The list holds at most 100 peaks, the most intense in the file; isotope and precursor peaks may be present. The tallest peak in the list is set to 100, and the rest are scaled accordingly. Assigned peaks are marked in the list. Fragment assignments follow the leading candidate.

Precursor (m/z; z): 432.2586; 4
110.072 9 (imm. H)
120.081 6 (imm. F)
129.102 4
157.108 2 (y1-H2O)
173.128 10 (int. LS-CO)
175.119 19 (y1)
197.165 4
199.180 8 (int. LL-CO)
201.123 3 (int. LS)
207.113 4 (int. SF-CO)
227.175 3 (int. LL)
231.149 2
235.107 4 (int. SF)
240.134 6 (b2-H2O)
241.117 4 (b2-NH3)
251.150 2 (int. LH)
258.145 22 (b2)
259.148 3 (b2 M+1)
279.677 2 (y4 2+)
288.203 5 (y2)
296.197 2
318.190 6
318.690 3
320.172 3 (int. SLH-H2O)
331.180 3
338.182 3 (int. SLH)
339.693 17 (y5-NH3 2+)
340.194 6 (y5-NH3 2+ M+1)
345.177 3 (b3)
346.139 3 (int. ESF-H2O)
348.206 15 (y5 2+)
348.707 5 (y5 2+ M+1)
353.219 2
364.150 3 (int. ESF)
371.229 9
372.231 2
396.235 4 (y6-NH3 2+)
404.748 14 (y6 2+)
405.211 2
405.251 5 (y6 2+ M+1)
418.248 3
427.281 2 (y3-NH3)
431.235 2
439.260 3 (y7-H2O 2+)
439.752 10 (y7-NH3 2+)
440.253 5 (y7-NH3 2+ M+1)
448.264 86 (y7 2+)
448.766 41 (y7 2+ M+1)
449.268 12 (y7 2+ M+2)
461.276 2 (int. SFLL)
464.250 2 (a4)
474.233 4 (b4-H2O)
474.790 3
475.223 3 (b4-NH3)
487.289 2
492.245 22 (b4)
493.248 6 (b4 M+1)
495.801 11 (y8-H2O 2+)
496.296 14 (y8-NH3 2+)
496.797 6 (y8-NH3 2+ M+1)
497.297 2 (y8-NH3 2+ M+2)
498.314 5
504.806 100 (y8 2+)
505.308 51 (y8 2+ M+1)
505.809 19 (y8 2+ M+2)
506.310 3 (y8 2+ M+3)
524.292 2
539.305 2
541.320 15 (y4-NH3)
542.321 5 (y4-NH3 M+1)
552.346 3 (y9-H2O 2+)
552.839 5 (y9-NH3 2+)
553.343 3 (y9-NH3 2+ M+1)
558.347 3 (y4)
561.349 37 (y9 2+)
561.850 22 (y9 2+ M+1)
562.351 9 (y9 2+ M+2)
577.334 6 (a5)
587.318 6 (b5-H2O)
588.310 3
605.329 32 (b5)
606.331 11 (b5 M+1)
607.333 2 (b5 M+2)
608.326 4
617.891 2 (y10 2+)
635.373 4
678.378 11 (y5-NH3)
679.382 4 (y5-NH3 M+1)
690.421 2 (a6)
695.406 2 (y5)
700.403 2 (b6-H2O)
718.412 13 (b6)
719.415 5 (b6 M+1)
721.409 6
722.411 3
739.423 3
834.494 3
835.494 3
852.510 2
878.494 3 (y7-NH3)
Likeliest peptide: KESFLLLSLHNRLR
Est. probability: 99%
Theoretical neutral mass: 1725.0050 Da
Mass error: +0.2 ppm
Explained intensity: 90%
Bonds covered: 11 of 13
Measured neutral mass: 1725.005 Da
Order not fixed by the main ion series: K1-E2, N11-R12

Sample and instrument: Origin (species): Homo sapiens. Enzymatic digestion was performed using trypsin. Fragmentation method: HCD.